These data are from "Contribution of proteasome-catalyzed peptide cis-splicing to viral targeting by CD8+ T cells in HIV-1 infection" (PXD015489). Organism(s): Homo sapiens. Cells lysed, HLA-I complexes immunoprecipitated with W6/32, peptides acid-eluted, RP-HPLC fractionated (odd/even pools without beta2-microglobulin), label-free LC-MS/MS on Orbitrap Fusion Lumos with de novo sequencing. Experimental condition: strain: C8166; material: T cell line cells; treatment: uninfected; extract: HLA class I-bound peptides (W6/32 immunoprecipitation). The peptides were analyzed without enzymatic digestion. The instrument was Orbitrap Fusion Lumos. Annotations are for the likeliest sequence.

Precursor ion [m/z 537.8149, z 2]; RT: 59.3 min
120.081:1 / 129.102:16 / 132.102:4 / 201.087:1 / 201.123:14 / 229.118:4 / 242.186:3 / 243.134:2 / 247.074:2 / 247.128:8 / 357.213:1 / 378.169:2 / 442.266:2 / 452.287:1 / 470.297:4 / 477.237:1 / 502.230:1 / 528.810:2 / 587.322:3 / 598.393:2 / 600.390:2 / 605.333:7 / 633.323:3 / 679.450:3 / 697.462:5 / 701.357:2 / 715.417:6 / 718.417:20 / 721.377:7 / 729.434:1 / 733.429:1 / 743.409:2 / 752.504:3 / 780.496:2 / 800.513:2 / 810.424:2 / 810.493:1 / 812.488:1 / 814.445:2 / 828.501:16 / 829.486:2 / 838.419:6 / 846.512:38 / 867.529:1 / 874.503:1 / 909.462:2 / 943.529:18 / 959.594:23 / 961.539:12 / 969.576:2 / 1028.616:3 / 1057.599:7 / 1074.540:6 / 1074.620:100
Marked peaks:
| m/z | ion |
|---|---|
| 132.102 | y1 +L |
| 247.128 | y2 +D |
| 378.169 | y3 +M |
| 477.237 | y4 +V |
| 605.333 | y5 +K |
| 718.417 | y6 +L |
| 846.512 | y7 +K |
| 959.594 | y8 +L |
| 229.118 | b2 +DL |
| 357.213 | b3 +K |
| 470.297 | b4 +L |
| 598.393 | b5 +K |
| 697.462 | b6 +V |
| 828.501 | b7 +M |
| 943.529 | b8 +D |
| 587.322 | y5-H2O |
| 829.486 | y7-NH3 |
| 452.287 | b4-H2O |
| 679.450 | b6-H2O |
| 810.493 | b7-H2O |
| 201.123 | a2 |
| 528.810 | precursor-H2O 2+ |
| 1074.620 | precursor |
| 242.186 | internal LK |
| 247.074 | internal MD |
Sequence: DLKLKVMDL - 99%
Modified residues: none | Molecular formula: C48H87N11O14S | Theoretical neutral mass: 1073.6155 Da | Share of listed intensity explained: 74% | Bonds covered: 8 of 8 | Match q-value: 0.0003 | Organism: Homo sapiens | Measured neutral mass: 1073.615 Da
Apparently also in the isolation window: AEKIPGFAEL, 2+, precursor 537.80. Ions: b2 201.087, b4 442.266, y6 633.323, b7 743.409, b8 814.445, y8 874.503